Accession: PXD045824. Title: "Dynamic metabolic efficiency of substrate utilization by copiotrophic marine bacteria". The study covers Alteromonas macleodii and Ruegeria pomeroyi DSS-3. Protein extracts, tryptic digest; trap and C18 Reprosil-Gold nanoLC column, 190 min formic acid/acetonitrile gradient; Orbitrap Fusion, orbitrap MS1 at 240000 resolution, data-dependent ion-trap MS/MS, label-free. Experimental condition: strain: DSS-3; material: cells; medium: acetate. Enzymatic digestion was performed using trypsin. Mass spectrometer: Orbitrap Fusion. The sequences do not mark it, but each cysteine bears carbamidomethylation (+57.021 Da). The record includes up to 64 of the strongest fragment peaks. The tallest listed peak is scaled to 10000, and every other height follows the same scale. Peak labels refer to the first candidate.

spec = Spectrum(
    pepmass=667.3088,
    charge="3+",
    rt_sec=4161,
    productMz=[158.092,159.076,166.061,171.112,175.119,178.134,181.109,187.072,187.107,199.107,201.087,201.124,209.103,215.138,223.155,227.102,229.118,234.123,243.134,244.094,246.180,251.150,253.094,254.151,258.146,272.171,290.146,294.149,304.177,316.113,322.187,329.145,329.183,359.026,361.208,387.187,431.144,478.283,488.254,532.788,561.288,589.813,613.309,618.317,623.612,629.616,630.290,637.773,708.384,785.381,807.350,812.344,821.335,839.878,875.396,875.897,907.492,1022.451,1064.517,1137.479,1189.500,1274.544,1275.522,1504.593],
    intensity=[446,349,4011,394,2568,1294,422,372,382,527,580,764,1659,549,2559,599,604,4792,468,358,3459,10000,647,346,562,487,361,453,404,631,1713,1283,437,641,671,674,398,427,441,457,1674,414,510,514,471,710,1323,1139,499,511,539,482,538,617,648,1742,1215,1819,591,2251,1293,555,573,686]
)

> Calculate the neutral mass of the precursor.
By the relation M = (m/z − 1.00728) × 3, M is 1998.905 Da.

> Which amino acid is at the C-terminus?
K, that is, lysine.

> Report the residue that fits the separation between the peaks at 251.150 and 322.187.
Peak-to-peak difference 71.037; matches alanine (A), residue mass 71.037.

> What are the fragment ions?
246.180 is y2, 361.208 is y3, 181.109 is y3++, 561.288 is y5, 807.350 is y7, 1022.451 is y10, 1137.479 is y11, 1274.544 is y12, 637.773 is y12++, 839.878 is y16++, 875.396 is y17++, 629.616 is y18+++, 251.150 is b2, 322.187 is b3, 478.283 is b5, 304.177 is b3-H2O, 708.384 is b7-H2O, 223.155 is a2, 159.076 is int SA, 187.072 is int DA, 201.087 is int AE, 201.124 is int VT, 209.103 is int HA, 253.094 is int HD, 258.146 is int GVT, 316.113 is int DAE, 329.183 is int AGVT, 431.144 is int DAED

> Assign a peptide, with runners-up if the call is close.
LHAGVTFHDGSAMDAEDVK - 99%